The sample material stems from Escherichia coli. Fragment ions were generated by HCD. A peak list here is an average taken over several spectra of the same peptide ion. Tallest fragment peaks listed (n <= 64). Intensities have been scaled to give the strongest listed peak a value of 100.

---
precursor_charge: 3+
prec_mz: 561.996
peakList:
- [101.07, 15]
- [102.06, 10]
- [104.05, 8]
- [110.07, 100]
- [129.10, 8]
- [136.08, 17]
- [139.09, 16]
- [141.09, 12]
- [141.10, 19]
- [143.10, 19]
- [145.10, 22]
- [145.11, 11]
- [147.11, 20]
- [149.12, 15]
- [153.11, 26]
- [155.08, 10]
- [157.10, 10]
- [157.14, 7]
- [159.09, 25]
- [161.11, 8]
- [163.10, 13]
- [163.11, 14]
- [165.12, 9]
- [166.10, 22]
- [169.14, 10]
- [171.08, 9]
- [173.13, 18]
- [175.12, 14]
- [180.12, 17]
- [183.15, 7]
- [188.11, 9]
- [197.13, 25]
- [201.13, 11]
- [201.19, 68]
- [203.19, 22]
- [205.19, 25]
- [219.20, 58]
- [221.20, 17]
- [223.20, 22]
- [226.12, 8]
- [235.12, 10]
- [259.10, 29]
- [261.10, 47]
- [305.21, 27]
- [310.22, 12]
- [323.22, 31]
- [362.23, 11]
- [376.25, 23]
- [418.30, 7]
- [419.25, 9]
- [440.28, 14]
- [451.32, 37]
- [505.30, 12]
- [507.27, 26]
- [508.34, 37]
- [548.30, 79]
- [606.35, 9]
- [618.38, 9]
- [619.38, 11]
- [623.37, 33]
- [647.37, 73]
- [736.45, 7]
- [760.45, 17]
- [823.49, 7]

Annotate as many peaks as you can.
305.21 (intact tag), 376.25 (b1), 451.32 (y1), 508.34 (y2), 548.30 (b3), 606.35 (y3-NH3), 619.38 (a4), 623.37 (y3), 647.37 (b4), 736.45 (y4), 760.45 (b5), 823.49 (y5)

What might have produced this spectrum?
[iTRAQ8plex]-AGDVITSLN[Deamidated]GK[iTRAQ8plex] (prob. 99%)

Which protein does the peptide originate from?
Periplasmic serine endoprotease DegP (degP, P0C0V0), residues 332 to 342.

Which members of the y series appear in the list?
y1, y2, y3, y4 and y5.